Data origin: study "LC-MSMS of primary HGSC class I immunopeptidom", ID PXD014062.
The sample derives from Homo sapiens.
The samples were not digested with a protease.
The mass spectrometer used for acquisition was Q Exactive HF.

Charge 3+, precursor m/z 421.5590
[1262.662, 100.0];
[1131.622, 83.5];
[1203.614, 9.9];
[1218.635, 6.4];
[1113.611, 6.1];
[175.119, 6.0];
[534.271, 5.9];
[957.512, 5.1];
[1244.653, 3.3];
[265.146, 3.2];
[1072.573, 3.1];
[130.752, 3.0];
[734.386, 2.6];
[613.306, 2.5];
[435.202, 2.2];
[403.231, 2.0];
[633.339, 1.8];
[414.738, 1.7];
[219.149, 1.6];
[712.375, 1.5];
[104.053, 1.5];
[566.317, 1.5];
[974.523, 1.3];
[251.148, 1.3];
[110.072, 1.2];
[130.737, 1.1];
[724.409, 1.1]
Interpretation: RRSETVVERM (90%)
Mods: none | Theoretical neutral mass: 1261.6561 Da | Observed mass: 1261.655 Da
Identified fragments:
[1262.662, 100.0] p;
[1131.622, 83.5] ?;
[1203.614, 9.9] ?;
[1218.635, 6.4] ?;
[1113.611, 6.1] b9;
[175.119, 6.0] ?;
[534.271, 5.9] y4;
[957.512, 5.1] b8;
[1244.653, 3.3] ?;
[265.146, 3.2] b4(2+);
[1072.573, 3.1] ?;
[130.752, 3.0] ?;
[734.386, 2.6] y6;
[613.306, 2.5] b5-NH3;
[435.202, 2.2] y3;
[403.231, 2.0] ?;
[633.339, 1.8] y5;
[414.738, 1.7] b7(2+);
[219.149, 1.6] ?;
[712.375, 1.5] b6-NH3;
[104.053, 1.5] Imm-M;
[566.317, 1.5] ?;
[974.523, 1.3] ?;
[251.148, 1.3] ?;
[110.072, 1.2] ?;
[130.737, 1.1] ?;
[724.409, 1.1] ?